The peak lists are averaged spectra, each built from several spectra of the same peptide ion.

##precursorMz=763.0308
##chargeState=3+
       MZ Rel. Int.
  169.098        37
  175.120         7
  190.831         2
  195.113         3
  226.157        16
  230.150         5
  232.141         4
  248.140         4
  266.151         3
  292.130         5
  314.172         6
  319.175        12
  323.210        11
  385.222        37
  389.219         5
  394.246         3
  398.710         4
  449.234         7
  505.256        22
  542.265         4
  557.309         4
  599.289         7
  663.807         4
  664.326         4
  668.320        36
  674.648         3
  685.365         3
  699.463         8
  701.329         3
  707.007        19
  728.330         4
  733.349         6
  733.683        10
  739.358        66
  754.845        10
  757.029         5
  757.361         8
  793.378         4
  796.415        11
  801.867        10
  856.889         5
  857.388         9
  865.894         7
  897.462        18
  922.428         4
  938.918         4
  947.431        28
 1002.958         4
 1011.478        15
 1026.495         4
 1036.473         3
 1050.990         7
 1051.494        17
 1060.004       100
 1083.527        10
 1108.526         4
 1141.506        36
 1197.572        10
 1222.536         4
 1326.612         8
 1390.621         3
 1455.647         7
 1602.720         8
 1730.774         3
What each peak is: {"y1 +R": 175.120, "y2 +G": 232.141, "y3 +S": 319.175, "y4 +W": 505.256, "y5 +Y": 668.320, "y6 +K": 796.415, "y6²⁺": 398.710, "y7 +T": 897.462, "y7²⁺": 449.234, "y8 +E": 1026.495, "y9 +G": 1083.527, "y9²⁺": 542.265, "y10 +N": 1197.572, "y10²⁺": 599.289, "y11 +E": 1326.612, "y11²⁺": 663.807, "y12 +E": 1455.647, "y12²⁺": 728.330, "y13 +F": 1602.720, "y13²⁺": 801.867, "y14 +Q": 1730.774, "y14²⁺": 865.894, "y15²⁺ +Y": 947.431, "y16²⁺ +K": 1011.478, "y16³⁺": 674.648, "y17²⁺ +P": 1060.004, "y17³⁺": 707.007, "y18²⁺ +P": 1108.526, "y18³⁺": 739.358, "b2 +AP": 169.098, "b3 +P": 266.151, "b4 +K": 394.246, "b5 +Y": 557.309, "b6 +Q": 685.365, "b12": 1390.621, "y14-H2O²⁺": 856.889, "y14-NH3²⁺": 857.388, "y15-NH3²⁺": 938.918, "y16-NH3²⁺": 1002.958, "y17-H2O²⁺": 1050.990, "y17-NH3²⁺": 1051.494, "b3-H2O": 248.140, "p-H2O³⁺": 757.029, "p-NH3³⁺": 757.361, "int. PP": 195.113, "int. PK": 226.157, "int. TK": 230.150, "int. YQ": 292.130, "int. PPK": 323.210, "int. PKY": 389.219}
Best match: APPKYQFEENGETKYWSGR
Probability correct: 99%
Modifications: none | Monoisotopic mass: 2286.0705 Da | Share of listed intensity explained: 82% | Backbone bonds with an ion: 18 of 18

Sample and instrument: Derived from Escherichia coli. The spectra were recorded with HCD fragmentation.